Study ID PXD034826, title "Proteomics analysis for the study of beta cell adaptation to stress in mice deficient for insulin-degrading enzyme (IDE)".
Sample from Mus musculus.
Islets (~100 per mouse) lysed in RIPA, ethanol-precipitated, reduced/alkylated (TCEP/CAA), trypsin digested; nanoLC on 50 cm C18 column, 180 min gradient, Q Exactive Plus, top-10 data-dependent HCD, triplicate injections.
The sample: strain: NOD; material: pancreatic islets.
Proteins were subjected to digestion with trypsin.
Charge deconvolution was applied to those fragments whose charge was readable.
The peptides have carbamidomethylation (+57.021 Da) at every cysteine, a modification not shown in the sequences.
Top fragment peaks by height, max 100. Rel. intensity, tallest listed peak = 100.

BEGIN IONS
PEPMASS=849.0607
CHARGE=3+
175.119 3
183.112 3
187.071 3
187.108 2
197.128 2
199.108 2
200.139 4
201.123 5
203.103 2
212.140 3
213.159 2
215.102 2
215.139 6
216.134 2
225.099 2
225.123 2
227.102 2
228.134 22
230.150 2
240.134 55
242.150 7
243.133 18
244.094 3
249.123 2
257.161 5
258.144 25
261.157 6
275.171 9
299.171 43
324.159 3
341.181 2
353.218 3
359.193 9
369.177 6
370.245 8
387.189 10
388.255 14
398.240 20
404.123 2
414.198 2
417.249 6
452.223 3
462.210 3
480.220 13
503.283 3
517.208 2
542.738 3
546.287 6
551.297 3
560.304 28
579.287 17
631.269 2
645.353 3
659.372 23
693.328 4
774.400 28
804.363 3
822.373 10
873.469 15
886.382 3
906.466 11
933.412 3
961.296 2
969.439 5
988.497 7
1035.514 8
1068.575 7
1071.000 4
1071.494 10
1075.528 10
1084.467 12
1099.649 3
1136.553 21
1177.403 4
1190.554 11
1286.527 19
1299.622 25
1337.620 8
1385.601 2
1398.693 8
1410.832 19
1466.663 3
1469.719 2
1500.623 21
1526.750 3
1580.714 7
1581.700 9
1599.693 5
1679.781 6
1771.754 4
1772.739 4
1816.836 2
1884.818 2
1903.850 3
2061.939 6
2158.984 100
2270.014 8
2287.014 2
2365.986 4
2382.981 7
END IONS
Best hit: GSLQ(deam)PGTSHVNEFDSDVDVGDLQK, high
Precursor mass error: -0.5 ppm; Explained intensity: 57%; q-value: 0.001; From protein: Pancreatic triacylglycerol lipase (Pnlip, Q6P8U6); Measured neutral mass: 2544.160 Da; Order taken from the database: G1-L3, G6-T7, Q23-K24
Peak annotations: int SL-H2O at 183.11 | int DV-CO at 187.11 | int Q(deam)P-CO at 199.11 | int SL at 201.12 | int DV at 215.10 | int LQ(deam)-CO at 215.14 | int SH at 225.10 | int Q(deam)P at 227.10 | a(3) at 230.15 | b(3)-H2O at 240.13 | int LQ at 242.15 | int LQ(deam) at 243.13 | int NE at 244.09 | y(2)-H2O at 257.16 | b(3) at 258.14 | y(2) at 275.17 | a(4) at 359.19 | b(4)-H2O at 369.18 | y(3)-H2O at 370.25 | b(4) at 387.19 | y(3) at 388.26 | int GDLQ at 414.20 | int HVNE at 480.22 | y(4) at 503.28 | y(5) at 560.30 | int PGTSHV at 579.29 | y(6) at 659.37 | y(7) at 774.40 | y(8) at 873.47 | b(17) 2+ at 886.38 | y(9) at 988.50 | y(20)-H2O 2+ at 1071.00 | y(20)-NH3 2+ at 1071.49 | y(10) at 1075.53 | y(11) at 1190.55 | y(12) at 1337.62 | y(13) at 1466.66 | y(14) at 1580.71 | y(15) at 1679.78 | y(16) at 1816.84 | y(17) at 1903.85 | y(19) at 2061.94 | y(20) at 2158.98 | y(21)-H2O at 2270.01